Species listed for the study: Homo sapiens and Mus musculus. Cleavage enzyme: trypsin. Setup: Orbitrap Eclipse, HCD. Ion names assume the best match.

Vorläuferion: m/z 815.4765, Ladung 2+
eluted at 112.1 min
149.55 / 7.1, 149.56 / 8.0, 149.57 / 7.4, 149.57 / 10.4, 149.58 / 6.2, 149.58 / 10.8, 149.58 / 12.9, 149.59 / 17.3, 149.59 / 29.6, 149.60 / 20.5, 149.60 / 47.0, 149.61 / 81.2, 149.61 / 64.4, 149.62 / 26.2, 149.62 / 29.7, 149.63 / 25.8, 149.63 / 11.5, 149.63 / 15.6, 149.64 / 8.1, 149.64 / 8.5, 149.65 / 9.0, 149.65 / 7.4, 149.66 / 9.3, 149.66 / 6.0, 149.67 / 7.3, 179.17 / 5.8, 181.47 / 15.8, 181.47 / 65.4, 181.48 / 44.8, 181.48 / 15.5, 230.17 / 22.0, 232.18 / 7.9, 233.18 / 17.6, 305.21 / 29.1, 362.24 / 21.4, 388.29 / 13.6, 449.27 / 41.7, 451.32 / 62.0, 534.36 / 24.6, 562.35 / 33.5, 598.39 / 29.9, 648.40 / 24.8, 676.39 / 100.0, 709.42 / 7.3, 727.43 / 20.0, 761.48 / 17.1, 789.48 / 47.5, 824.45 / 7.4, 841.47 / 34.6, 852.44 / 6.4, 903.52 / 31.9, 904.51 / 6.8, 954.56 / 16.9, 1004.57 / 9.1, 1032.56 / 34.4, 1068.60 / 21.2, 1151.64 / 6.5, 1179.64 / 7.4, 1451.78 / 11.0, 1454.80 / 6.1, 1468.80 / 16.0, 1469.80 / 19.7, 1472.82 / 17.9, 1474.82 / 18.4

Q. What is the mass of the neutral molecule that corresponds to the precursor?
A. In daltons, 1628.938, from (m/z − 1.00728) × 2.

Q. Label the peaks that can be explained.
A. 451.32: y1 +K[TMTpro]; 598.39: y2 +F; 727.43: y3 +E; 841.47: y4 +N; 954.56: y5 +I; 1068.60: y6 +N; 362.24: b1 +[TMTpro]-G; 449.27: b2 +S; 562.35: b3 +L; 676.39: b4 +N; 789.48: b5 +I; 903.52: b6 +N; 1032.56: b7 +E; 1179.64: b8 +F; 709.42: y3-H2O; 824.45: y4-NH3; 534.36: a3; 648.40: a4; 761.48: a5; 1004.57: a7; 1151.64: a8; 305.21: cleaved tag

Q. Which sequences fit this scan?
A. [TMTpro]-GSLNINEFK[TMTpro]
P(correct): 0.99

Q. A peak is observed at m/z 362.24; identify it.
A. The annotation at m/z 362.24 is b1, which stands for the first residue (G), charge 1+.

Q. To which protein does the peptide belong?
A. Protein S100-A13 (S100a13, P97352, Mus musculus), residues 31 to 39.

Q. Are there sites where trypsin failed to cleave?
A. No missed cleavages.